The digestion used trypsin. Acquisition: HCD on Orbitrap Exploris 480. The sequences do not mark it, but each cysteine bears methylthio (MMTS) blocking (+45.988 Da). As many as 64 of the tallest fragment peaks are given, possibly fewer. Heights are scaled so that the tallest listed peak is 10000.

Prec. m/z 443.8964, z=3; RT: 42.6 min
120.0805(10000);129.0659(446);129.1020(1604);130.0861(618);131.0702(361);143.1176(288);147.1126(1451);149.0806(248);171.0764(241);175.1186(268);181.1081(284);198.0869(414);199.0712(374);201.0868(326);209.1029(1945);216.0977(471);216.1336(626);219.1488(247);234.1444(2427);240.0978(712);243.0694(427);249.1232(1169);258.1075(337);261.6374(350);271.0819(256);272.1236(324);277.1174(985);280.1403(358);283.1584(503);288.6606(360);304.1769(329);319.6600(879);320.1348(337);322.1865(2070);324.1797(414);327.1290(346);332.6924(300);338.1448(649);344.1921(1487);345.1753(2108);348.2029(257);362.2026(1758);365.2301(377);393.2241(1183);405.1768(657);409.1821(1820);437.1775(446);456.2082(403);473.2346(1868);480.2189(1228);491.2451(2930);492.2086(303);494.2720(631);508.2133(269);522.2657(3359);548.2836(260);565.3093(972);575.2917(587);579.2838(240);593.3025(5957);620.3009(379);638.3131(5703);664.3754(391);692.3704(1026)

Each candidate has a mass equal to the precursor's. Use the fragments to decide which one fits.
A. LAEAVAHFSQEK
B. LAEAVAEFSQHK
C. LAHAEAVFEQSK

LAHAEAVFEQSK, listed as C. In terms of matched b and y ions, the counts are 6 for A, 2 for B and 12 for C.

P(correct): 99%
Labelled peaks: imm(F) 120.0805, y1-H2O 129.1020, y1-NH3 130.0861, y1 147.1126, AH-CO internal 181.1081, QS-H2O internal 198.0869, AE internal 201.0868, AH internal 209.1029, QS internal 216.0977, y2-H2O 216.1336, y2 234.1444, EQ-H2O internal 240.0978, FE-CO internal 249.1232, EQ internal 258.1075, b5(2+) 261.6374, AEA internal 272.1236, FE internal 277.1174, AHA internal 280.1403, b3-H2O 304.1769, y5(2+) 319.6600, HAE-H2O internal 320.1348, b3 322.1865, HAE internal 338.1448, y3-H2O 344.1921, y3-NH3 345.1753, y3 362.2026, a4 365.2301, b4 393.2241, FEQ internal 405.1768, AHAE internal 409.1821, y4-H2O 473.2346, y4 491.2451, FEQS internal 492.2086, a5 494.2720, b5 522.2657, a6 565.3093, b6-H2O 575.2917, b6 593.3025, y5-H2O 620.3009, y5 638.3131, a7 664.3754, b7 692.3704